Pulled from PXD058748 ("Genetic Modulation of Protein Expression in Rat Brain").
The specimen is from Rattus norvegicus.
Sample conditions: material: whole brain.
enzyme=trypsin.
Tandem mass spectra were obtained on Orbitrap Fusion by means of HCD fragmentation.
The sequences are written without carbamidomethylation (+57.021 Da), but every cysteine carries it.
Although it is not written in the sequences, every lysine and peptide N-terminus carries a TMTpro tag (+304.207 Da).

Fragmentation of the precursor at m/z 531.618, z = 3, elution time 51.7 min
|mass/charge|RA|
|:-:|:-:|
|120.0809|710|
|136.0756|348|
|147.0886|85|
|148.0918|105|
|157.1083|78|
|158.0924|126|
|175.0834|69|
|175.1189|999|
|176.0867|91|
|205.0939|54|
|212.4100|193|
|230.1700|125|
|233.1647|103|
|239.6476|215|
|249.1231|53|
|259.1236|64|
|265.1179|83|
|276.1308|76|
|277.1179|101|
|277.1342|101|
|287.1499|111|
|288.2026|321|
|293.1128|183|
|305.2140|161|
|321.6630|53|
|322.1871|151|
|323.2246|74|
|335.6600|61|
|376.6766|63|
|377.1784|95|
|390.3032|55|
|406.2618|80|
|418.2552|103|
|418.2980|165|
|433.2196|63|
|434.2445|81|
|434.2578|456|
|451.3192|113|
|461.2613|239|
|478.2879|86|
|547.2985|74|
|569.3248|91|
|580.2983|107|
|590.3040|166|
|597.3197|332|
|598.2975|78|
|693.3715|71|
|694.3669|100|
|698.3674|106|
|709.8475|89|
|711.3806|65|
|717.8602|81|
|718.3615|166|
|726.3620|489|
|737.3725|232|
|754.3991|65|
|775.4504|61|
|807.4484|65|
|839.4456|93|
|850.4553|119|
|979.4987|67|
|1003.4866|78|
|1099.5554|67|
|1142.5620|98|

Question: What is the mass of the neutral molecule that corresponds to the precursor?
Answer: Using (m/z − 1.00728) × 3, the mass is 1591.832 Da.

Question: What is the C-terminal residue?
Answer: Arginine, i.e. R.

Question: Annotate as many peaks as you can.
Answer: 175.1189 -> y1 | 120.0809 -> immonium F | 726.3620 -> b3 | 434.2578 -> b1 | 136.0756 -> immonium Y | 597.3197 -> b2 | 461.2613 -> y3-NH3 | 737.3725 -> y5-NH3 | 239.6476 -> y3^2 | 293.1128 -> internal YE | 590.3040 -> y4-NH3 | 305.2140 -> tag ion | 158.0924 -> y1-NH3 | 850.4553 -> y6-NH3 | 580.2983 -> y8^2 | 698.3674 -> a3 | 277.1179 -> internal FE | 1142.5620 -> y8-NH3 | 839.4456 -> b4 | 569.3248 -> a2 | 478.2879 -> y3 | 265.1179 -> internal YE-CO | 434.2445 -> y6^2 | 406.2618 -> a1 | 157.1083 -> y1-H2O | 979.4987 -> y7-NH3 | 754.3991 -> y5 | 433.2196 -> internal EFR | 249.1231 -> internal FE-CO

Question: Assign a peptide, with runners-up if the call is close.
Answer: EYELFEFRR
Confidence in the match: 99%
Other candidates: none close

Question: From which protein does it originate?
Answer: Vacuolar protein sorting-associated protein 45 (Vps45, O08700), residues 198 to 206.

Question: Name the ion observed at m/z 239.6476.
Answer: m/z 239.6476 represents y3^2, namely the last 3 residues (FRR), charge 2+.

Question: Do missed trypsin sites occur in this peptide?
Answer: 1 skipped, after R8.

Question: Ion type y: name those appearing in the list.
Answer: y1, y3, y5, y6 and y8.